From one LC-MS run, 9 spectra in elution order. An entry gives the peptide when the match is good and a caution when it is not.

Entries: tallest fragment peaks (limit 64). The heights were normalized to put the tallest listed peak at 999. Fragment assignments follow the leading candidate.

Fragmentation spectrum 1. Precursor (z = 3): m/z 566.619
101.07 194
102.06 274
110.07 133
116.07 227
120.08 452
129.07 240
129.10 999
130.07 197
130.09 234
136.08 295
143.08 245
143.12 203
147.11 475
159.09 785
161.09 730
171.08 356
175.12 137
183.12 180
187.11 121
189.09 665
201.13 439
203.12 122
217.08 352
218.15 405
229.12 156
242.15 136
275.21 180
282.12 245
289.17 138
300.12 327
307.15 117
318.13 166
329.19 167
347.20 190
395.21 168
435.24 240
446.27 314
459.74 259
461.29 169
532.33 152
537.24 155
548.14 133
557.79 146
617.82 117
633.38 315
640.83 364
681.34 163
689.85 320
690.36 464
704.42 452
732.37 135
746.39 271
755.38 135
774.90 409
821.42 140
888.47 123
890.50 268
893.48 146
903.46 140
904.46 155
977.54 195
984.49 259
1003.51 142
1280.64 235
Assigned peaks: y1 at 147.11, y2 at 275.21, y3 at 461.29, y4 at 532.33, y5 at 633.38, y6 at 704.42, y7 at 890.50, y8 at 977.54, y11 at 1280.64, y11++ at 640.83, y12++ at 690.36, b2 at 189.09, b3 at 318.13, y1-H2O at 129.10, y1-NH3 at 130.09, b2-H2O at 171.08, b3-H2O at 300.12, a2 at 161.09, imm. E at 102.06, imm. W at 159.09
Candidate sequences: {"TSEVSDTSWATAWKK selected as M+1": 0.99}
Bonds covered: 11 of 14
Source protein: Ribosomal protein L11 methyltransferase (prmA, A0AAW8RA66)
Species: Carnobacterium divergens
Order taken from the database: T1-S2, S5-T7

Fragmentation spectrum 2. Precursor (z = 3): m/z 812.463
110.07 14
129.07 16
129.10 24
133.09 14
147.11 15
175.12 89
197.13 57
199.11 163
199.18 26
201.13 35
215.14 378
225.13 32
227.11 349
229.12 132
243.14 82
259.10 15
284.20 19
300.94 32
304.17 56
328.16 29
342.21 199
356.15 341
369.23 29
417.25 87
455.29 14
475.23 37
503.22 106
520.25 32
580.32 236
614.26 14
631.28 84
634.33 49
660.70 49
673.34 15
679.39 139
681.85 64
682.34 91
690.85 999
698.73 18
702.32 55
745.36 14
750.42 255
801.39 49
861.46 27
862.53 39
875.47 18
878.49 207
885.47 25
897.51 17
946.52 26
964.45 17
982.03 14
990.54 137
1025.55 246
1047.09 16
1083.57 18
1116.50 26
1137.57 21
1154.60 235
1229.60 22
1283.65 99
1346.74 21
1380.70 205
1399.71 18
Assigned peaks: y1 at 147.11, y5 at 634.33, y7 at 875.47, y8 at 946.52, y9 at 1083.57, y15++ at 885.47, y17++ at 990.54, y18++ at 1047.09, b2 at 229.12, b3 at 342.21, b4 at 455.29, y1-H2O at 129.10, y4-NH3 at 520.25, y6-NH3 at 745.36, y17-NH3++ at 982.03, a2 at 201.13, imm. H at 110.07
Candidate sequences: {"DLLIPIKSETQLHALQPNFEK selected as M+1": 0.90}
Bonds covered: 9 of 20
Order taken from the database: D1-L2, P5-I6, K7-L12, L15-Q16, P17-E20

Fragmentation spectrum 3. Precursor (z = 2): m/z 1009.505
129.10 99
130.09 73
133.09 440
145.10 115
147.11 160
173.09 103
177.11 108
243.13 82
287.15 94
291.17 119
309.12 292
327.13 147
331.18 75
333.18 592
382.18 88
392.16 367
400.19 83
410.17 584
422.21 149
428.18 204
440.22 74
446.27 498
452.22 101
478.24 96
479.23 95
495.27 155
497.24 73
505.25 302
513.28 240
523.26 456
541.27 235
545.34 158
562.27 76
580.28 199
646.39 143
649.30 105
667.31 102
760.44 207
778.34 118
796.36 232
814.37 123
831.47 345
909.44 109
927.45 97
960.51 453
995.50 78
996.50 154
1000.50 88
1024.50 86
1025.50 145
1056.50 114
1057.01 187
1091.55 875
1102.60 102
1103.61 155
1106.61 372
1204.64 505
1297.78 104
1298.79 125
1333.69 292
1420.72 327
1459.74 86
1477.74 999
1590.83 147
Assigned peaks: y1 at 147.11, y3 at 333.18, y4 at 446.27, y5 at 545.34, y6 at 646.39, y8 at 831.47, y9 at 960.51, y10 at 1091.55, y11 at 1204.64, y12 at 1333.69, y13 at 1420.72, y14 at 1477.74, y15 at 1590.83, b2 at 173.09, b4 at 327.13, b5 at 428.18, b6 at 541.27, b9 at 814.37, b10 at 927.45, y1-H2O at 129.10, y1-NH3 at 130.09, y14-H2O at 1459.74, b4-H2O at 309.12, b5-H2O at 410.17, b6-H2O at 523.26, b7-H2O at 580.28, b8-H2O at 667.31, b9-H2O at 796.36, b10-H2O at 909.44, a2 at 145.10, a5 at 400.19, a6 at 513.28, prec-H2O++ at 1000.50
Candidate sequences: {"TAN[Ammonia-loss]GTIGSEIMEANTVIGEK": 0.75}

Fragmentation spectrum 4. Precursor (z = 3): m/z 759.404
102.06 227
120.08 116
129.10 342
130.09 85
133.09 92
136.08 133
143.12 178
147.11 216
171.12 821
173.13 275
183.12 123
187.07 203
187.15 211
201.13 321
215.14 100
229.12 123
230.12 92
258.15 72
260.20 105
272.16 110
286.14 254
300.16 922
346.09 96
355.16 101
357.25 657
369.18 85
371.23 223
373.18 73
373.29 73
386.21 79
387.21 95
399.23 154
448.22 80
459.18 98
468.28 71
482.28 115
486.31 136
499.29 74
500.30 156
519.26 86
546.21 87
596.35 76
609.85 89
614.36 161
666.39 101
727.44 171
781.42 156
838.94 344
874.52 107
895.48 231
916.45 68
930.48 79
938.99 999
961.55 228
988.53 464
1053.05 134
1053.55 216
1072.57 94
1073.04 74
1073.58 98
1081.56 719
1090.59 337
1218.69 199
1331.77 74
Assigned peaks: y1 at 147.11, y2 at 260.20, y3 at 357.25, y5 at 614.36, y6 at 727.44, y7 at 874.52, y8 at 961.55, y9 at 1090.59, y10 at 1218.69, y10++ at 609.85, y11 at 1331.77, y11++ at 666.39, y13++ at 781.42, y14++ at 838.94, y15++ at 895.48, y16++ at 938.99, y17++ at 988.53, y18++ at 1053.05, y19++ at 1081.56, b2 at 171.12, b3 at 300.16, b4 at 399.23, y1-H2O at 129.10, y1-NH3 at 130.09, y4-H2O at 468.28, y5-H2O at 596.35, y9-H2O at 1072.57, y16-NH3++ at 930.48, y19-NH3++ at 1073.04, a2 at 143.12, a3 at 272.16, a4 at 371.23, internal-SI-CO at 173.13, internal-SI-H2O at 183.12, internal-GE at 187.07, internal-SI at 201.13, internal-EV at 229.12, internal-KE at 258.15, internal-GEV at 286.14, internal-DDD at 346.09, internal-QEP at 355.16, internal-GEVS at 373.18, internal-IDDD at 459.18, imm. E at 102.06, imm. F at 120.08, y18++ isotope at 1053.55, y9-H2O isotope at 1073.58
Candidate sequences: {"IGEVSIDDDLKESFIQEPLK selected as M+1": 0.99}
Bonds covered: 17 of 19
Order taken from the database: Q16-E17

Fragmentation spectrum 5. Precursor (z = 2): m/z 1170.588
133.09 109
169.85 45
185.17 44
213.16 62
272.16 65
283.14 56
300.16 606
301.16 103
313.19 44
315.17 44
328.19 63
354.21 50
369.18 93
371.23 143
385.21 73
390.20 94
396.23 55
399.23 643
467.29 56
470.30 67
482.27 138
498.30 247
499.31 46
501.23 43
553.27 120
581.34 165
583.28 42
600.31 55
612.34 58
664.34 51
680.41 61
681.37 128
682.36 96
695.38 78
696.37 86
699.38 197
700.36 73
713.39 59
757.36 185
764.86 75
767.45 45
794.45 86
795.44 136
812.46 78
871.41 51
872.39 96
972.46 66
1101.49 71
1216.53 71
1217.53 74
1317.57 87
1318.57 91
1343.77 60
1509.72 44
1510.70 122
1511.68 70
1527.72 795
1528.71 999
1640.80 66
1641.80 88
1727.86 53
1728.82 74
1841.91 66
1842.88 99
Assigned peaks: y3 at 390.20, y4 at 553.27, y6 at 757.36, y7 at 871.41, y8 at 972.46, y9 at 1101.49, y10 at 1216.53, y11 at 1317.57, y13 at 1527.72, y14 at 1640.80, b3 at 300.16, b4 at 399.23, b5 at 498.30, b6 at 612.34, b7 at 699.38, b8 at 812.46, y13-H2O at 1509.72, y13-NH3 at 1510.70, b7-H2O at 681.37, b7-NH3 at 682.36, b8-H2O at 794.45, b8-NH3 at 795.44, a3 at 272.16, a4 at 371.23, a5 at 470.30, internal-IV-CO at 185.17, internal-IV at 213.16, internal-VVN at 313.19, internal-NSL at 315.17, internal-DIV at 328.19, y10 isotope at 1217.53, y11 isotope at 1318.57, y13 isotope at 1528.71, y14 isotope at 1641.80
Candidate sequences: {"ADIVVNSLPLTDETNGFYNEK selected as M+1": 0.98}
Bonds covered: 14 of 20
Source protein: Hydroxyacid dehydrogenase (CKN69_07155, A0A7Z8G4I7)
Species: Carnobacterium divergens
Order taken from the database: A1-I3, P9-L10, G16-F17, N19-K21

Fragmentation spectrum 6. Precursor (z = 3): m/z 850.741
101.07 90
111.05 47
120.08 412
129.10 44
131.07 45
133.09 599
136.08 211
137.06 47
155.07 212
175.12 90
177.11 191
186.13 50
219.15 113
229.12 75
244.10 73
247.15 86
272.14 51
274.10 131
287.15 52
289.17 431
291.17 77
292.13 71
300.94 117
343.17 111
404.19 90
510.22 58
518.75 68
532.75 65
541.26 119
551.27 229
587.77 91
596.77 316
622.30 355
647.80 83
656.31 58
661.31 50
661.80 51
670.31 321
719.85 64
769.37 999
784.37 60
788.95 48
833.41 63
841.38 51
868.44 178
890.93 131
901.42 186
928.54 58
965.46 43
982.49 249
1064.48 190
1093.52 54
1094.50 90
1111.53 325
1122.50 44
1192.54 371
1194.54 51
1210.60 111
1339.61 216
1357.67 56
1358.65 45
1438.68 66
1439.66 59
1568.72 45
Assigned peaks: y1 at 175.12, y2 at 289.17, y3 at 404.19, y4 at 551.27, y5 at 622.30, y6 at 769.37, y7 at 868.44, y8 at 982.49, y9 at 1111.53, y10 at 1210.60, y11 at 1357.67, b3 at 274.10, b8 at 901.42, b9 at 1064.48, b9++ at 532.75, b10 at 1192.54, b10++ at 596.77, b11 at 1339.61, b11++ at 670.31, b12 at 1438.68, b12++ at 719.85, b13++ at 784.37, b15++ at 890.93, y2-NH3 at 272.14, y8-NH3 at 965.46, y9-H2O at 1093.52, y9-NH3 at 1094.50, b10-H2O++ at 587.77, b11-H2O++ at 661.31, b11-NH3++ at 661.80, b19-NH3++ at 1122.50, internal-FV-CO at 219.15, internal-VE at 229.12, internal-EN at 244.10, internal-FV at 247.15, internal-YQ at 292.13, internal-VEN at 343.17, imm. Q at 101.07, imm. F at 120.08, imm. Y at 136.08
Candidate sequences: {"SGEINRDEYQFVENVFAFDNR selected as M+1": 0.99}
Bonds covered: 14 of 20
Order taken from the database: S1-E3, I4-E8

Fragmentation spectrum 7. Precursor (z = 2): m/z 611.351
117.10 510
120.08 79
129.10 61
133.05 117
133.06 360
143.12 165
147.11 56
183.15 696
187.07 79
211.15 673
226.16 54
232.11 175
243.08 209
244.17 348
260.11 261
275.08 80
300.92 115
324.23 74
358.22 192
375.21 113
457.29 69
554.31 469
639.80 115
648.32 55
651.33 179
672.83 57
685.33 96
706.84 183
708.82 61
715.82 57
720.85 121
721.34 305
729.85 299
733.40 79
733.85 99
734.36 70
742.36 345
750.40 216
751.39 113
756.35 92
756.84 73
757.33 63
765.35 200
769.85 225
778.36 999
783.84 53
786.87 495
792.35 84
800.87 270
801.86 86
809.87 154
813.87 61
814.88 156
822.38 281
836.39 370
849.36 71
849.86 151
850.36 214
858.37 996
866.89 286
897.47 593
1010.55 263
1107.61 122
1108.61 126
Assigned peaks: y1 at 147.11, y2 at 244.17, y3 at 375.21, y5 at 651.33, y6 at 750.40, y7 at 897.47, y8 at 1010.55, y9 at 1107.61, y9++ at 554.31, b2 at 211.15, b3 at 324.23, y1-H2O at 129.10, y2-H2O at 226.16, a2 at 183.15, internal-PLF at 358.22, internal-PLFV at 457.29, imm. F at 120.08, y9 isotope at 1108.61
Candidate sequences: {"IPLFVFEMPK selected as M+1": 0.99}
Bonds covered: 8 of 9
Source protein: Nudix hydrolase domain-containing protein (CKN69_05270, A0A4R9CIV7)
Species: Carnobacterium divergens
Order taken from the database: F6-E7

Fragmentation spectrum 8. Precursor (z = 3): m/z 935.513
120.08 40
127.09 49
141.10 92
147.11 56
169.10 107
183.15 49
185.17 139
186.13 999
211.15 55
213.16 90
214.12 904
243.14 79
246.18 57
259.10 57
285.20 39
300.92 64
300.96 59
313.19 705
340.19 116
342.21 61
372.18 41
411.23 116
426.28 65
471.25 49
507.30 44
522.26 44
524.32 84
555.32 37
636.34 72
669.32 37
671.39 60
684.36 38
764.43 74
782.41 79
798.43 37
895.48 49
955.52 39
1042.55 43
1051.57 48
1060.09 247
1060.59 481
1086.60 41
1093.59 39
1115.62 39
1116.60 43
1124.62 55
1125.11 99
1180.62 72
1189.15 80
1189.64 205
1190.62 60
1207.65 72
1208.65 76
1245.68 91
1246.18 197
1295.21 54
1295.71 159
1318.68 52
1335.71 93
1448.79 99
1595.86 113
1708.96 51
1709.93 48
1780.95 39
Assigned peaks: y1 at 147.11, y2 at 246.18, y4 at 507.30, y5 at 636.34, y6 at 764.43, y9 at 1093.59, y11 at 1335.71, y12 at 1448.79, y13++ at 798.43, y14 at 1708.96, y18++ at 1060.09, y19++ at 1124.62, y21++ at 1245.68, y22++ at 1295.21, b2 at 214.12, b3 at 313.19, b4 at 426.28, b5 at 555.32, b6 at 684.36, b15 at 1709.93, y10-H2O at 1189.64, y10-NH3 at 1190.62, y11-NH3 at 1318.68, y18-NH3++ at 1051.57, y19-H2O++ at 1115.62, y20-NH3++ at 1180.62, a2 at 186.13, a3 at 285.20, internal-PL-CO at 183.15, internal-VI-CO at 185.17, internal-PL at 211.15, internal-VI at 213.16, internal-IE at 243.14, internal-EE at 259.10, internal-EPL at 340.19, internal-VIE at 342.21, internal-IEE at 372.18, internal-PLEA at 411.23, internal-VIEE at 471.25, internal-PLEAL at 524.32, internal-PLEALF at 671.39, imm. F at 120.08, y18++ isotope at 1060.59, y21++ isotope at 1246.18, y22++ isotope at 1295.71
Candidate sequences: {"NVVIEEPLEALFIQNSEIKENFVK selected as M+2": 0.99}
Bonds covered: 15 of 23
Source protein: Fe-S cluster assembly protein SufD (sufD, A0A5F0MEG0)
Species: Carnobacterium divergens
Order taken from the database: N1-V2, P7-A10, Q14-N15, S16-I18, N21-F22

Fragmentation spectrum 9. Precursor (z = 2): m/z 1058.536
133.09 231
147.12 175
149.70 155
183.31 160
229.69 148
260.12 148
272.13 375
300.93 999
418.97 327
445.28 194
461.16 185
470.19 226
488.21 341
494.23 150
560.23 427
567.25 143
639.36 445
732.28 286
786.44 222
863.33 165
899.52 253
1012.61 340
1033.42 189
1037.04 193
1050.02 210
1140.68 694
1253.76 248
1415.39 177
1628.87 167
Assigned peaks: y1 at 147.12, y4 at 445.28, y6 at 639.36, y7 at 786.44, y8 at 899.52, y9 at 1012.61, y11 at 1140.68, y12 at 1253.76, y15 at 1628.87, b2 at 272.13, b4 at 488.21, b6 at 732.28, b7 at 863.33, b9 at 1033.42, b4-H2O at 470.19, prec-NH3++ at 1050.02, internal-SEED at 461.16
Candidate sequences: {"[Carbamyl]-EVSEEDMLGALLFGHNAIK": 0.45, "[Carbamyl]-EVSEEDMLGALIFGHNAIK": 0.45}

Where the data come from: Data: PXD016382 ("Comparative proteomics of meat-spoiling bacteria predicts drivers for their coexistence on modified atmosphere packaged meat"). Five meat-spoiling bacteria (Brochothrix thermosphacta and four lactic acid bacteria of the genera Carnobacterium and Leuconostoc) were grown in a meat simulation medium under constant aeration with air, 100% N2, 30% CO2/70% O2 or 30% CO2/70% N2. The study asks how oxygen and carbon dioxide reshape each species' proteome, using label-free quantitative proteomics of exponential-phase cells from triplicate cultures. The sample: material: bacterial cells; medium: meat simulation medium; time: exponential growth phase. Proteolysis was carried out with trypsin. How were the spectra acquired? On Q Exactive HF-X, using HCD.